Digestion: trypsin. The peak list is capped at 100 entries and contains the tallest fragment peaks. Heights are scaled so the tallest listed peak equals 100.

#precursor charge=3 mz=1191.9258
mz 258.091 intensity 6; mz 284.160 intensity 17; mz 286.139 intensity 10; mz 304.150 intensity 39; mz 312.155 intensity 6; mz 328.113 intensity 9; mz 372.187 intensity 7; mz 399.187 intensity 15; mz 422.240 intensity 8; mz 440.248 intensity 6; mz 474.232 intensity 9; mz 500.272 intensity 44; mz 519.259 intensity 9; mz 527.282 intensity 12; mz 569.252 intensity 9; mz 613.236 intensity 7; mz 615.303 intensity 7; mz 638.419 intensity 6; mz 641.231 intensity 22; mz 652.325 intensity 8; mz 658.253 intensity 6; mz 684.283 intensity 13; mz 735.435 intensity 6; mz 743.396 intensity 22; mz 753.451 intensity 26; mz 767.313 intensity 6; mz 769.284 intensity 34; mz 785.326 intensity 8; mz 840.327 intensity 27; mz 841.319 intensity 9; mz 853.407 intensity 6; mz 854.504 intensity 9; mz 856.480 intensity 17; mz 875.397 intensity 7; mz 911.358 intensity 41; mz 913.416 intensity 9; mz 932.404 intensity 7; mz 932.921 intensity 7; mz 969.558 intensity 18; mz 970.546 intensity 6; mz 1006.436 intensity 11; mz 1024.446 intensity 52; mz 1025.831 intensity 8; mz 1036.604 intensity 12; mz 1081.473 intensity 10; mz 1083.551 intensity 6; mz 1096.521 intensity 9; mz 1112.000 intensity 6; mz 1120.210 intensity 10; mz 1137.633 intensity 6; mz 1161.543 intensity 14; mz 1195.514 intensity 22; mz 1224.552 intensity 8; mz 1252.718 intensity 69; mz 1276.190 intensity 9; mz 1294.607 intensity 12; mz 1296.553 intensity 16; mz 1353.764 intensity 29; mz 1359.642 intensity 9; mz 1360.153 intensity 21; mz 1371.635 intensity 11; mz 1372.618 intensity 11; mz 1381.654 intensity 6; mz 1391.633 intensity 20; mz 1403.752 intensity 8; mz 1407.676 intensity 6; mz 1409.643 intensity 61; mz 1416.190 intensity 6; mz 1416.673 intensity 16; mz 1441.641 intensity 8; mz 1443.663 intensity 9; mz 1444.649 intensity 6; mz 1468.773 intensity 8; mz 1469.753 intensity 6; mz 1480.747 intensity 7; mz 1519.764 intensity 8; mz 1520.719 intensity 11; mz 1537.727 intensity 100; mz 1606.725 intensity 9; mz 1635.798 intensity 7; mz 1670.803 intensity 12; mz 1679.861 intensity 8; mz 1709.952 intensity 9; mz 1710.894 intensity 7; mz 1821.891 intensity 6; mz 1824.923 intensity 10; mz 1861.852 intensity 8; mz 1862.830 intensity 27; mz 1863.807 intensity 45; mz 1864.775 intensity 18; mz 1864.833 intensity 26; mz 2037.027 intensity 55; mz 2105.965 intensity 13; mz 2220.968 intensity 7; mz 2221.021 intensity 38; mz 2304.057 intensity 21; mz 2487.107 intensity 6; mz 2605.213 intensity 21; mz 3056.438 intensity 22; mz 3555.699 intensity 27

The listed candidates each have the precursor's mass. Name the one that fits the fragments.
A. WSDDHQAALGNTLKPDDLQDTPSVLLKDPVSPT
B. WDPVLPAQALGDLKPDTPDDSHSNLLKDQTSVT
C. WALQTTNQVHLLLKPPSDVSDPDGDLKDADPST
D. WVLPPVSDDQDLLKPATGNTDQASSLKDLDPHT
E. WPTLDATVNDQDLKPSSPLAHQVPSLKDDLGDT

Answer: A
Compare the matched b and y ions: 32 for A, 0 for B, 2 for C, 0 for D and 0 for E.

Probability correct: 95%
Close rivals: SWDDHQAALGNTLKPDDLQDTPSVLLKDPVSPT - 5%
Ion assignments (best match): 1537.727 is b14 | 1252.718 is y12 | 1409.643 is b13 | 2037.027 is y19 | 1024.446 is b9 | 500.272 is y5 | 911.358 is b8 | 304.150 is y3 | 2221.021 is b20 | 769.284 is b6 | 1353.764 is y13 | 840.327 is b7 | 1864.833 is b17 | 3056.438 is b28-H2O | 641.231 is b5 | 743.396 is y7 | 1195.514 is b11 | 2304.057 is b21-H2O | 2605.213 is b24 | 1360.153 is b25^2 iso1 | 1391.633 is b13-H2O | 969.558 is y9 | 284.160 is PSV internal | 856.480 is y8 | 1296.553 is b12 | 399.187 is DPVS internal | 1161.543 is b21^2 | 2105.965 is b19 | 684.283 is PDDLQD internal | 1294.607 is b24-NH3^2 | 1670.803 is b31-NH3^2 | 1520.719 is b14-NH3 | 1006.436 is b9-H2O | 1081.473 is b10 | 1824.923 is y17 | 286.139 is y3-H2O | 1709.952 is y16 | 1359.642 is b25^2 | 569.252 is PDDLQ internal | 328.113 is PDD internal | 1468.773 is y14 | 875.397 is b16^2 | 615.303 is y6 | 613.236 is a5 | 932.921 is b17^2 | 1635.798 is b30^2 | 312.155 is DPV internal | 1407.676 is b26-NH3^2 | 1137.633 is y11-H2O | 638.419 is PSVLLK internal | 440.248 is KDPV internal | 1381.654 is a13 | 1416.190 is b26^2